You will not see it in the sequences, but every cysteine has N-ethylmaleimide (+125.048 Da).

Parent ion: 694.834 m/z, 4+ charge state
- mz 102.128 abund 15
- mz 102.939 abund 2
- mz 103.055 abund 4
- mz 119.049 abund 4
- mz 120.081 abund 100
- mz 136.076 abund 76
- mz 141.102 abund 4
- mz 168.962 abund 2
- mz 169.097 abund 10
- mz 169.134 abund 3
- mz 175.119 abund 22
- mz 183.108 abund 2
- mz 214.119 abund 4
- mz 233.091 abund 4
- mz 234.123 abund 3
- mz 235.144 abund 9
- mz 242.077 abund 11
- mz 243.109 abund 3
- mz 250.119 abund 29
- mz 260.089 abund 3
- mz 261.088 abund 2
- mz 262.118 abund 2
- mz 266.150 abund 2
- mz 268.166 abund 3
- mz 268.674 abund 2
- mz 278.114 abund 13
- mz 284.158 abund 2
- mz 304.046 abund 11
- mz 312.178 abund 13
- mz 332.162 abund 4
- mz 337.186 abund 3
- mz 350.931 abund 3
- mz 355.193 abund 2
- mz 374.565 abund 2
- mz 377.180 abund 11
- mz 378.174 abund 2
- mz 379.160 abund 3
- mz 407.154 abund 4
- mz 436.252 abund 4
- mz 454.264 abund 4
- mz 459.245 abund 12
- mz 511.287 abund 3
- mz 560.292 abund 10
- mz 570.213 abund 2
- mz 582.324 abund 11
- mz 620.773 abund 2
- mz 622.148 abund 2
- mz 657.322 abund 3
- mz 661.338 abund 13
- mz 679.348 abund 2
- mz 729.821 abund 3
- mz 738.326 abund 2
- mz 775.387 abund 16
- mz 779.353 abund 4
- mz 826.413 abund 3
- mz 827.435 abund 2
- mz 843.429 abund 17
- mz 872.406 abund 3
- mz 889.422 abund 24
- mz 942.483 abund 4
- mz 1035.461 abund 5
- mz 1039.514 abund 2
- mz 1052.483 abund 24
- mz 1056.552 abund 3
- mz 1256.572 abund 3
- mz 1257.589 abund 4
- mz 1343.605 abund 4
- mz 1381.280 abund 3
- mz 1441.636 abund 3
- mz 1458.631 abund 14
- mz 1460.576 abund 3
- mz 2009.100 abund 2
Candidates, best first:
- APVSVQNFVDYVNSGFYNNTTFHR [confident, 99%]
Modified residues: none
Calculated monoisotopic mass: 2775.3041 Da
Matched intensity: 76%
Cleavages seen: 16 of 23
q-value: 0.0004
From protein: Peptidyl-prolyl cis-trans isomerase A (ppiA, P0AFL5)
Position in protein: 49-72
Organism: Escherichia coli
Neutral mass: 2775.307 Da
Ion assignments: 120.081 imm. F | 136.076 imm. Y | 141.102 a2 | 169.097 b2 | 175.119 y1 | 214.119 VN internal | 234.123 NF-CO internal | 243.109 QN internal | 250.119 YN-CO internal | 262.118 NF internal | 266.150 PVS-H2O internal | 268.166 b3 | 278.114 YN internal | 284.158 PVS internal | 312.178 y2 | 337.186 b4-H2O | 355.193 b4 | 377.180 YVN internal | 436.252 b5-H2O | 454.264 b5 | 459.245 y3 | 511.287 PVSVQ internal | 560.292 y4 | 582.324 b6 | 661.338 y5 | 679.348 b7-NH3 | 775.387 y6 | 826.413 b8-NH3 | 843.429 b8 | 872.406 y7-NH3 | 889.422 y7 | 1035.461 y8-NH3 | 1039.514 b10-H2O | 1052.483 y8 | 1256.572 y10 | 1343.605 y11

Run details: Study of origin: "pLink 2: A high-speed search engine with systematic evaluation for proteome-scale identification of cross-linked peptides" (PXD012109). Sample species: Escherichia coli. Sample details: material: periplasmic proteins; medium: M9 medium; mixed: unlabeled and 15N-labeled cells; fraction: 7. Proteins were cut into peptides with trypsin. Spectra were acquired by HCD fragmentation; the instrument was Q Exactive.